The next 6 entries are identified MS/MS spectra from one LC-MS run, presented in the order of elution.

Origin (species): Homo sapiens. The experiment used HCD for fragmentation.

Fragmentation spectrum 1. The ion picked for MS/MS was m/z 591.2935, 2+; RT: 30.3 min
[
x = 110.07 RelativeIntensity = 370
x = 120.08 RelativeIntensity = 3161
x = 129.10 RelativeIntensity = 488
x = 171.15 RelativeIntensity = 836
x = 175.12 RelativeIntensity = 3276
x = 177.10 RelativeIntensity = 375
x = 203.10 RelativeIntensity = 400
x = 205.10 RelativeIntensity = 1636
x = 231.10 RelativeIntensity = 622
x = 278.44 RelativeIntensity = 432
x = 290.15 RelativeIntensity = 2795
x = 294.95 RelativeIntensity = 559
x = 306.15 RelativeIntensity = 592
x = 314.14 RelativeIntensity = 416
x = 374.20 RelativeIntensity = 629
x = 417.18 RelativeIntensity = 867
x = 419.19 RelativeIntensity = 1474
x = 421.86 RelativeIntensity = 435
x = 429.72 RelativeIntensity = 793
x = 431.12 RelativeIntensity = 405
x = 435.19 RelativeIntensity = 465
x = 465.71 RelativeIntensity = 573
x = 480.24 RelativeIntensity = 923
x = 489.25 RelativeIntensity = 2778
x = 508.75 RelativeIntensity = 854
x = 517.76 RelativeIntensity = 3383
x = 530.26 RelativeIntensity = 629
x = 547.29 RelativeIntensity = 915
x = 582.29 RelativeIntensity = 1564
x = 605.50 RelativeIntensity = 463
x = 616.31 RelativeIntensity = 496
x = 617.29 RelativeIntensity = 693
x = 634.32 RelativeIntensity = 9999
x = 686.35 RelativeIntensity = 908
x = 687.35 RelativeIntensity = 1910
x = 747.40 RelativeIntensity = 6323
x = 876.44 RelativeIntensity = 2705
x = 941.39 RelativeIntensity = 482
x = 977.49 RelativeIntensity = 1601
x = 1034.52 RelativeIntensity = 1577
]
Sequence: FGTELSKEDR (99%)
Mods: none; Calculated mass: 1180.5724 Da; Explained intensity: 86%; Neutral mass: 1180.572 Da
Identified fragments: imm F at 120.08; y_1 at 175.12; a_2 at 177.10; int. TE-28 at 203.10; b_2 at 205.10; int. TE at 231.10; y_2 at 290.15; b_3 at 306.15; y_6^2+ at 374.20; b_4-18 at 417.18; y_3 at 419.19; y_7-18^2+ at 429.72; b_4 at 435.19; y_8-18^2+ at 480.24; y_8^2+ at 489.25; y_9-18^2+ at 508.75; y_9^2+ at 517.76; b_5-18 at 530.26; y_4 at 547.29; precursor-18^2+ at 582.29; y_5-18 at 616.31; b_6-18 at 617.29; y_5 at 634.32; y_6 at 747.40; y_7 at 876.44; y_8 at 977.49; y_9 at 1034.52

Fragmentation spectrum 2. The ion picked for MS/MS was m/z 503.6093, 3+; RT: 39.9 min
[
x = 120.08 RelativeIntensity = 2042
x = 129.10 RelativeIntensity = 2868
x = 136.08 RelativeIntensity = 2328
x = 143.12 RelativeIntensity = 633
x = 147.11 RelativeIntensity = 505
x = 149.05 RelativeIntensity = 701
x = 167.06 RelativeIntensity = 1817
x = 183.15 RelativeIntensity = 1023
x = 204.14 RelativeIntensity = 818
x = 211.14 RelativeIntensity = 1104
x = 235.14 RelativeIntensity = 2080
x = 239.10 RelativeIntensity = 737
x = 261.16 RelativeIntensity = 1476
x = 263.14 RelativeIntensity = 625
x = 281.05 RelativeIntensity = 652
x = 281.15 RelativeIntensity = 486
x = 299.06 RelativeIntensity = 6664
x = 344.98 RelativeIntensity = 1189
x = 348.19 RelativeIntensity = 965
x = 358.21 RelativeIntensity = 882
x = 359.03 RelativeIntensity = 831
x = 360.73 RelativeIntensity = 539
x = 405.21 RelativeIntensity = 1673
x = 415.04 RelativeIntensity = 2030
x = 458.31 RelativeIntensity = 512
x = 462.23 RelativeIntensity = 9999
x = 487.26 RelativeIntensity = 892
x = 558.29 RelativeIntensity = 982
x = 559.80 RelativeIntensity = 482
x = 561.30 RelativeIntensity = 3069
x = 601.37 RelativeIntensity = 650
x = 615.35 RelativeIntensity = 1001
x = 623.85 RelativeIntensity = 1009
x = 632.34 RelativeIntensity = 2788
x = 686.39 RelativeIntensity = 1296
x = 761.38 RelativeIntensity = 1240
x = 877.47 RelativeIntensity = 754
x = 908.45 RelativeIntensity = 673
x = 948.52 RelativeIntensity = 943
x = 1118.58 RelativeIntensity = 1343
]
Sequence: VYKPLFEAVGGSGGK (99%)
Mods: none; Calculated mass: 1507.8035 Da; Explained intensity: 70%; Neutral mass: 1507.806 Da
Identified fragments: imm F at 120.08; y_1-18 at 129.10; imm Y at 136.08; y_1 at 147.11; int. PL-28 at 183.15; y_2 at 204.14; int. PL at 211.14; a_2 at 235.14; y_3 at 261.16; b_2 at 263.14; y_7^2+ at 281.15; y_4 at 348.19; int. PLF at 358.21; y_5 at 405.21; y_6 at 462.23; int. PLFE at 487.26; int. PLFEA at 558.29; y_12^2+ at 559.80; y_7 at 561.30; b_5 at 601.37; y_13^2+ at 623.85; y_8 at 632.34; y_9 at 761.38; b_7 at 877.47; y_10 at 908.45; b_8 at 948.52; y_12 at 1118.58

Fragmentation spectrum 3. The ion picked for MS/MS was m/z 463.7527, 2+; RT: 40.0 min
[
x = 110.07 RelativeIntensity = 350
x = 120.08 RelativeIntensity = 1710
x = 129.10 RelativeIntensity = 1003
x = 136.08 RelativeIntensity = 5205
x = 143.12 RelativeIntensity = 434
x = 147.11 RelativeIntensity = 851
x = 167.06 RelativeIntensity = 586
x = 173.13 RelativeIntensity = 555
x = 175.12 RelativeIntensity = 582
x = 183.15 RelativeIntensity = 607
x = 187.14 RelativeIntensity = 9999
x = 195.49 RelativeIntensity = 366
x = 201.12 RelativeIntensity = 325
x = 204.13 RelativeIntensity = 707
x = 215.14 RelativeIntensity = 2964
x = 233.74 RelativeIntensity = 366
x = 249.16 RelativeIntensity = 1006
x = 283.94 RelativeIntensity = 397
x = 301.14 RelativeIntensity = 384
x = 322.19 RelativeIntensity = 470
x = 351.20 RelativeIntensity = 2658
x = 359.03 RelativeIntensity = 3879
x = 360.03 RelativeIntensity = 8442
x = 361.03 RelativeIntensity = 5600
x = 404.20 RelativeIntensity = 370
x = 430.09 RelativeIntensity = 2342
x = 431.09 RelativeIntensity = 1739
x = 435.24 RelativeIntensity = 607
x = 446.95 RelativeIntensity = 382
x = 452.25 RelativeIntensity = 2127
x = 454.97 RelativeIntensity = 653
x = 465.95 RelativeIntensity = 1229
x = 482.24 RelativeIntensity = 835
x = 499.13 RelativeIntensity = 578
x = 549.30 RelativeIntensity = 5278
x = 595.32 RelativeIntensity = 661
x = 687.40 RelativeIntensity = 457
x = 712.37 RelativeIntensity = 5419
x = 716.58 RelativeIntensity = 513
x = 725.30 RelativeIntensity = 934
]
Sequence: TLYPTFGK (99%)
Mods: none; Calculated mass: 925.4909 Da; Explained intensity: 52%; Neutral mass: 925.491 Da
Identified fragments: imm F at 120.08; y_1-18 at 129.10; imm Y at 136.08; y_1 at 147.11; a_2 at 187.14; y_2 at 204.13; b_2 at 215.14; y_3 at 351.20; y_4 at 452.25; y_5 at 549.30; y_6 at 712.37

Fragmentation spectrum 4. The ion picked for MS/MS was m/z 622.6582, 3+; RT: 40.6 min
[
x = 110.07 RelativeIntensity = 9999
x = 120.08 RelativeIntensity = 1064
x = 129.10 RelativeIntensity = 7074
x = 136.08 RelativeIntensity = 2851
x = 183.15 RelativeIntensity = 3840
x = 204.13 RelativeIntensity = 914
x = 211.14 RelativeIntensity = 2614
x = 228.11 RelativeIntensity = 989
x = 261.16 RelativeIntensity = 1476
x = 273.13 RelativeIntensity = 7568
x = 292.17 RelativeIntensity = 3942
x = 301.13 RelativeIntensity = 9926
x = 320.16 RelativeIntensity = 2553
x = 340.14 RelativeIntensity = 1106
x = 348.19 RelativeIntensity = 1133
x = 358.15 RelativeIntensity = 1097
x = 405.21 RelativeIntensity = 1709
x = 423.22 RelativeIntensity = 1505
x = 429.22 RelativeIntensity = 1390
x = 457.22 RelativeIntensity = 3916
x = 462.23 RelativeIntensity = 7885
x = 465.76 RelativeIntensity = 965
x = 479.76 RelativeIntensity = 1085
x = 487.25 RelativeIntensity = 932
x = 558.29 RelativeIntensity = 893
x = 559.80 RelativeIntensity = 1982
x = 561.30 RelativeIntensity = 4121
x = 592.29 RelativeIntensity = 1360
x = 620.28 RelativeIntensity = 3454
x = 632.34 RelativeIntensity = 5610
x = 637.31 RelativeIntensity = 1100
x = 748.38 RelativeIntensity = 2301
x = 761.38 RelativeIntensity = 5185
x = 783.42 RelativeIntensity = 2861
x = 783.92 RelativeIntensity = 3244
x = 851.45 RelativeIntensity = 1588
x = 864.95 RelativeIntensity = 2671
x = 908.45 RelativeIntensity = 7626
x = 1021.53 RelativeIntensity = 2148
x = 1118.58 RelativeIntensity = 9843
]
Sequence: HYGVYKPLFEAVGGSGGK (99%)
Mods: none; Calculated mass: 1864.9472 Da; Explained intensity: 97%; Neutral mass: 1864.953 Da
Identified fragments: imm H at 110.07; imm F at 120.08; y_1-18 at 129.10; imm Y at 136.08; int. PL-28 at 183.15; y_2 at 204.13; int. PL at 211.14; y_3 at 261.16; a_2 at 273.13; int. YK at 292.17; b_2 at 301.13; int. YGV at 320.16; b_3-18 at 340.14; y_4 at 348.19; b_3 at 358.15; y_5 at 405.21; b_7^2+ at 423.22; a_4 at 429.22; b_4 at 457.22; y_6 at 462.23; b_8^2+ at 479.76; int. PLFE at 487.25; int. PLFEA at 558.29; y_12^2+ at 559.80; y_7 at 561.30; a_5 at 592.29; b_5 at 620.28; y_8 at 632.34; b_6 at 748.38; y_9 at 761.38; y_16^2+ at 783.42; y_16^2+ isotope at 783.92; y_17^2+ at 864.95; y_10 at 908.45; y_11 at 1021.53; y_12 at 1118.58

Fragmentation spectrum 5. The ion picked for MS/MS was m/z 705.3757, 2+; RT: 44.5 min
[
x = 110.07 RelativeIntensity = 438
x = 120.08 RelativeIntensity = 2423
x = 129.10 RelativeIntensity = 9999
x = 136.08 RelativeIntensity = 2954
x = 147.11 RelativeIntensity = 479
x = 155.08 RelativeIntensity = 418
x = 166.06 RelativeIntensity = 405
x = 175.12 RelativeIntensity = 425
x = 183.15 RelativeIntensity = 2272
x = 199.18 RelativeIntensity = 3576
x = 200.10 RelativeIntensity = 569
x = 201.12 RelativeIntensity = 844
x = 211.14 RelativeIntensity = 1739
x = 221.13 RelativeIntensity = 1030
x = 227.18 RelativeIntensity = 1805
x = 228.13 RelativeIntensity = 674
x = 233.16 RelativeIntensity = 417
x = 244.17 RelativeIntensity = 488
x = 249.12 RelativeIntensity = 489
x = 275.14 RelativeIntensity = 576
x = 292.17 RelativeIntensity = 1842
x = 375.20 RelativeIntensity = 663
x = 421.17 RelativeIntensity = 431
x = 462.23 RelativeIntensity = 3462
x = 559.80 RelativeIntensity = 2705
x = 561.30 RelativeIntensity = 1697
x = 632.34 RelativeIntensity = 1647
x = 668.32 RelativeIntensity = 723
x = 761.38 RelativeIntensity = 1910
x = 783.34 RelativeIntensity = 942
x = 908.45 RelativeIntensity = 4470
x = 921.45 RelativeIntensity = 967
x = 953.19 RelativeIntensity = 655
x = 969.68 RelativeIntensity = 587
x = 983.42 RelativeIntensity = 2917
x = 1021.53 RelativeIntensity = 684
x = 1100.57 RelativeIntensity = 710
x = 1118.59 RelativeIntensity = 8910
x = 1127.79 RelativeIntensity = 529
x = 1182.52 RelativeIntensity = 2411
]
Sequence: YKPLFEAVGGSGGK (99%)
Mods: none; Calculated mass: 1408.7351 Da; Explained intensity: 69%; Neutral mass: 1408.737 Da
Identified fragments: imm F at 120.08; y_1-18 at 129.10; imm Y at 136.08; y_1 at 147.11; int. PL-28 at 183.15; int. PL at 211.14; int. AVG at 228.13; b_2-17 at 275.14; b_2 at 292.17; y_6 at 462.23; y_12^2+ at 559.80; y_7 at 561.30; y_8 at 632.34; y_9 at 761.38; y_10 at 908.45; y_11 at 1021.53; y_12-18 at 1100.57; y_12 at 1118.59

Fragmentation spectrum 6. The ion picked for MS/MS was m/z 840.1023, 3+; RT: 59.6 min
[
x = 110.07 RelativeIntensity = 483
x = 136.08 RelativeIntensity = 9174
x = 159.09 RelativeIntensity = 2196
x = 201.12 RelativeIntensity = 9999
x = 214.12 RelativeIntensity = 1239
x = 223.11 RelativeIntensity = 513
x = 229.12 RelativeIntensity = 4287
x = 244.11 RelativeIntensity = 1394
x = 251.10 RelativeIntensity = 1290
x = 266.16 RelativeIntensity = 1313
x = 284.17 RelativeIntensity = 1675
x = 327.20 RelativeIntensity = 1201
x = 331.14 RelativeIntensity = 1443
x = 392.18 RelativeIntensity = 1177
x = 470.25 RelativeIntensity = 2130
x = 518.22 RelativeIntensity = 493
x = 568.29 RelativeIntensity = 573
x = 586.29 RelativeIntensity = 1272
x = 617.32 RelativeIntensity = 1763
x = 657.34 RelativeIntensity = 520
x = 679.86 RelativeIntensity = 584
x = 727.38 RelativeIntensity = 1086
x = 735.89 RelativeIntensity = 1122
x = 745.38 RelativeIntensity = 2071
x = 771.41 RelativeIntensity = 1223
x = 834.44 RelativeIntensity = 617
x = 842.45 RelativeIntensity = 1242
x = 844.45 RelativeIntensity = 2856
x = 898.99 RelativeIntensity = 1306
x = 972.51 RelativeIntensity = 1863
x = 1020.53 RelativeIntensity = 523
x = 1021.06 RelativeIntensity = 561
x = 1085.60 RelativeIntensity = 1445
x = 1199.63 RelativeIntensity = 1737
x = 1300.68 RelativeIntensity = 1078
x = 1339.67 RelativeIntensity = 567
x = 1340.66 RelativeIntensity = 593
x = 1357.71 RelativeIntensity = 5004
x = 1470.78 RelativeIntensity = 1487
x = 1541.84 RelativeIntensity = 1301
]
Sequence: DLYSGWLAAALGTNLQVQFWHK (99%)
Mods: none; Calculated mass: 2517.2805 Da; Explained intensity: 94%; Neutral mass: 2517.285 Da
Identified fragments: imm H at 110.07; imm Y at 136.08; imm W at 159.09; a_2 at 201.12; int. AAA at 214.12; int. YS-28 at 223.11; b_2 at 229.12; int. GW at 244.11; int. YS at 251.10; y_2-18 at 266.16; y_2 at 284.17; int. LAAA at 327.20; int. SGW at 331.14; b_3 at 392.18; y_3 at 470.25; b_5-18 at 518.22; y_4 at 617.32; y_12-17^2+ at 727.38; y_12^2+ at 735.89; y_5 at 745.38; y_13^2+ at 771.41; precursor-17^3+ at 834.44; y_15^2+ at 842.45; y_6 at 844.45; y_16^2+ at 898.99; y_7 at 972.51; y_8 at 1085.60; y_9 at 1199.63; y_10 at 1300.68; y_11-17 at 1340.66; y_11 at 1357.71; y_12 at 1470.78; y_13 at 1541.84